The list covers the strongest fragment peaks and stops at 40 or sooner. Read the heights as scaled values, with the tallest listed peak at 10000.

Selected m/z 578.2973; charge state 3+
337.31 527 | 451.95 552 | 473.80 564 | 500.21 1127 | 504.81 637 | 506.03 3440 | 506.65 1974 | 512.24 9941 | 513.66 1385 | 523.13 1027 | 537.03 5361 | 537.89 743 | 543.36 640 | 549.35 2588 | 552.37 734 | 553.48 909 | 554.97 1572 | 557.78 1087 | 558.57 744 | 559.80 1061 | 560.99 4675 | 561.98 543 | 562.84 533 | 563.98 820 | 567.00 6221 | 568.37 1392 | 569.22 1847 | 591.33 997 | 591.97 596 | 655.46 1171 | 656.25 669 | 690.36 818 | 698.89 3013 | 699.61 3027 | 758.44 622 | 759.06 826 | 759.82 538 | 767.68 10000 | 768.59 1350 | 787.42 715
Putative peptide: AQHSQHRTPC[Carbamidomethyl]KGGIR
ID confidence: 99%
Mods: carbamidomethylation on C10
Theoretical neutral mass: 1731.8700 Da
Backbone bonds with an ion: 8 of 14
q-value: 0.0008
Organism: Mus musculus
Precursor neutral mass: 1731.870 Da
Peaks accounted for:
690.36	y6
787.42	y7
523.13	y9²⁺
591.33	y10²⁺
655.46	y11²⁺
698.89	y12²⁺
767.68	y13²⁺
554.97	y14³⁺
337.31	b3
552.37	b5
473.80	b8²⁺
512.24	y13³⁺ or y5-H2O

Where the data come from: The analysed material came from Mus musculus. Experimental condition: strain: C57BL/6J; material: soleus muscle; treatment: hypergravity. The proteins underwent trypsin digestion. What were the spectra measured on? LTQ Orbitrap Elite. MS2 resolution: low (0.5 m/z tolerance).